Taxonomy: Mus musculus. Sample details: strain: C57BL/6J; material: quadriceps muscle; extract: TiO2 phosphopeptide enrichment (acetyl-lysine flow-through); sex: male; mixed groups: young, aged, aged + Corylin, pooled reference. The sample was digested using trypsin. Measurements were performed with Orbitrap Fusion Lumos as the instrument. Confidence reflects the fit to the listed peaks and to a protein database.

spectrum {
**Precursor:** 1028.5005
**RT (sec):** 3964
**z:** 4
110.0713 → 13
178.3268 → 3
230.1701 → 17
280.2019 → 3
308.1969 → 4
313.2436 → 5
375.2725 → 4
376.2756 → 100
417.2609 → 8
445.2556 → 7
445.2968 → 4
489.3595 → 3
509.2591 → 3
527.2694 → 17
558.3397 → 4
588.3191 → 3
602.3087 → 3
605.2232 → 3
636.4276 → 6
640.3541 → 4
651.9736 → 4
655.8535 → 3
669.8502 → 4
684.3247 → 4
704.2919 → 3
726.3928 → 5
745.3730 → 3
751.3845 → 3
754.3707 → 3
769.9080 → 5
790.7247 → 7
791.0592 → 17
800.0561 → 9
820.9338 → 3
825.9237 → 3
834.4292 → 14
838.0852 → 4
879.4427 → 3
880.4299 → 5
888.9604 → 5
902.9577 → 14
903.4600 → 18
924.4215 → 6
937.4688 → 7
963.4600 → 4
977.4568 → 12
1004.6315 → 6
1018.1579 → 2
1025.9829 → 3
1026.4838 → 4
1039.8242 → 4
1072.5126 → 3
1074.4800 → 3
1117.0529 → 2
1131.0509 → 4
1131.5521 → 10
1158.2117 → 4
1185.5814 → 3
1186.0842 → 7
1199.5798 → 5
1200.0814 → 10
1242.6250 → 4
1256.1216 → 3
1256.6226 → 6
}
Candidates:
  [+229.1629]-ESEK[+229.1629]ENYLSEHC[+45.9877]PPLHIPGSM[+15.9949]SEVQELC[+47.9847]K[+229.1629] (moderate)
  [+229.1629]-ESEK[+229.1629]ENYLSEHC[+45.9877]PPLHIP[+15.9949]GSMSEVQELC[+47.9847]K[+229.1629] (very low)
Positional isomers that this scan does not fully resolve.
From protein: Troponin I, fast skeletal muscle (Tnni2, P13412)
Protein positions: 38-66
Measured neutral mass: 4109.973 Da
Peak annotations for the first candidate: 110.0713: Imm-H, 230.1701: intact tag, 308.1969: int PPL, 376.2756: y1, 445.2556: int PPLH, 509.2591: y2-H2O, 527.2694: y2, 558.3397: int PPLHI, 588.3191: b6^2+, 602.3087: b11^3+, 605.2232: int PGSM[+15.9949]SE, 640.3541: y3, 651.9736: b12^3+, 669.8502: b7^2+, 684.3247: b13^3+, 726.3928: b8^2+, 751.3845: y4-H2O, 754.3707: b15^3+, 769.9080: b9^2+, 800.0561: b16^3+, 825.9237: b10-NH3^2+, 834.4292: b10^2+, 879.4427: y5-H2O, 880.4299: y5-NH3, 902.9577: b11^2+, 903.4600: b11^2+ isotope, 977.4568: b12^2+, 1025.9829: b13^2+, 1026.4838: b13^2+ isotope, 1131.0509: b15^2+, 1131.5521: b15^2+ isotope, 1199.5798: b16^2+, 1200.0814: b16^2+ isotope, 1256.1216: b17^2+, 1256.6226: b17^2+ isotope